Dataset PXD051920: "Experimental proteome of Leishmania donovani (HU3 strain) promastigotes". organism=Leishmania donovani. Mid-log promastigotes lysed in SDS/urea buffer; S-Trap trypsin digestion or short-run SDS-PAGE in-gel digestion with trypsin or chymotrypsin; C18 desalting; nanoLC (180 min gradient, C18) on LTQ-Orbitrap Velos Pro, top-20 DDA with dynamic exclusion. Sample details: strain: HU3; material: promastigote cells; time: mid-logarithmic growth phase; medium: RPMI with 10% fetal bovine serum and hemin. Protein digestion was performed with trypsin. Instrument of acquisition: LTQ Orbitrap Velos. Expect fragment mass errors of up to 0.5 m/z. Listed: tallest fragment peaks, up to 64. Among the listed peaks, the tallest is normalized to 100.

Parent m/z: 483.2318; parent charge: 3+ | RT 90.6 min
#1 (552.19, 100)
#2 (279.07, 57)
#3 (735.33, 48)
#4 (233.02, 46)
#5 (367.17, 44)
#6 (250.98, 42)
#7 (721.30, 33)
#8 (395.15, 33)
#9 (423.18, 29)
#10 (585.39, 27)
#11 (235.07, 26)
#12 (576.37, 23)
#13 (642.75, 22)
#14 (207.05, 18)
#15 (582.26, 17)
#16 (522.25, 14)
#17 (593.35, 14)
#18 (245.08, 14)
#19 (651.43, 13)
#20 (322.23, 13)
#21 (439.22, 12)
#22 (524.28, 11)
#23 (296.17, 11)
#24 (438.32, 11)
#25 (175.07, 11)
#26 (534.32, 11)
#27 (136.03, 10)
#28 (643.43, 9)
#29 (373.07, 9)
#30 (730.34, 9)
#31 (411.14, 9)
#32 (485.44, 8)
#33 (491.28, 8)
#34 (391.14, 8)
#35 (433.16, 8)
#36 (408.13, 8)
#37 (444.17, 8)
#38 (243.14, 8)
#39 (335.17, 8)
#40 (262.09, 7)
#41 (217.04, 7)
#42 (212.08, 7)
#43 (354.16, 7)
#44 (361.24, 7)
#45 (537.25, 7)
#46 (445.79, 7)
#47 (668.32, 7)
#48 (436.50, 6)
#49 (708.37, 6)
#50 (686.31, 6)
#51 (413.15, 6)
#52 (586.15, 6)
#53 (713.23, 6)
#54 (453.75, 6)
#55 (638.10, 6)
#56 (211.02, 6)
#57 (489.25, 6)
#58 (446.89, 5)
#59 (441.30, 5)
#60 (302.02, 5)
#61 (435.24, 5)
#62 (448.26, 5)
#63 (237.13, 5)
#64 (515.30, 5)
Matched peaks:
279.07: b2+
735.33: y7+
250.98: a2+
585.39: y11++
576.37: b5+ or y11-H2O++
651.43: b12++
136.03: Y immonium
485.44: y9++
491.28: y5+
408.13: b3+
713.23: b6+
Plausible peptides:
1) YDEAPHPFGGMVK	near certain, 99%
Error: +9.2 ppm; Backbone bonds with an ion: 6 of 12; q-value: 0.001